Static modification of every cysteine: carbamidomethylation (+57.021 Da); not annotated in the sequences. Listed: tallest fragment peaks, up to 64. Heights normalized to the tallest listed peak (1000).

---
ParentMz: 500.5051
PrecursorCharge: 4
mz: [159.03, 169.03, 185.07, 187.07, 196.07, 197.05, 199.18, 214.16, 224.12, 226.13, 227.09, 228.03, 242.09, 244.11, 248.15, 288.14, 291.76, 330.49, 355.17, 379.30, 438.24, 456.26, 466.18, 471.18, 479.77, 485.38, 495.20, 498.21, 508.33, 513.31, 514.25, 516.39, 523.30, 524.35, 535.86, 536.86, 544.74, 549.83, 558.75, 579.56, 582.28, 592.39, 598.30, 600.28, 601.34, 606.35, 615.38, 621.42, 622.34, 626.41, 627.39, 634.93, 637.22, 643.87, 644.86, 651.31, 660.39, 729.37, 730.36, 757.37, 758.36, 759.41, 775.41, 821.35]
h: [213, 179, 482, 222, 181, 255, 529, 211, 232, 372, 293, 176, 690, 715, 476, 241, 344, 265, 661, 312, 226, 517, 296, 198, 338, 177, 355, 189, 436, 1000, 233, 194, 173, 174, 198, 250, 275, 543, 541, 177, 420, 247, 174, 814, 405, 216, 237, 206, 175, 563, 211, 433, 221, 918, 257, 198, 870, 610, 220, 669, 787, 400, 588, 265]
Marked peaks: 185.07 -> y1 +R(+10.01); 355.17 -> y3 +LG; 456.26 -> y4 +T; 513.31 -> y5 +G; 600.28 -> y6 +S; 466.18 -> b5; 523.30 -> b6 +G; 637.22 -> b7 +N; 821.35 -> b9 +PS; 479.77 -> b10(2+) +H; 508.33 -> b11(2+) +G; 558.75 -> b12(2+) +T; 615.38 -> b13(2+) +L; 643.87 -> b14(2+) +G; 606.35 -> b13-18(2+); 214.16 -> a3; 224.12 -> y2-18 or b3-18; 242.09 -> y2 or b3; 514.25 -> y5 isotope; 601.34 -> y6 isotope
Candidate: GPSHSGNPSHGTLGLSGTLGR(+10.01)
Est. probability: 99%
Modified residues: a heavy SILAC label on R21
Chemical formula: C76[13C]6H133N25[15N]4O29
Calculated mass: 1997.9907 Da
Intensity explained: 38%
Cleavages seen: 14 of 20
Taxon: Homo sapiens
Observed mass: 1997.991 Da
Order taken from the database: G1-S5, P8-S9, L19-G20

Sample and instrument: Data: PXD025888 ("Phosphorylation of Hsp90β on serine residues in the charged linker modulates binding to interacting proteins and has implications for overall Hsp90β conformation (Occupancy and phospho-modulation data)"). The sample was obtained from Homo sapiens. What were the spectra measured on? Orbitrap Fusion. MS2 resolution: low (0.5 m/z tolerance).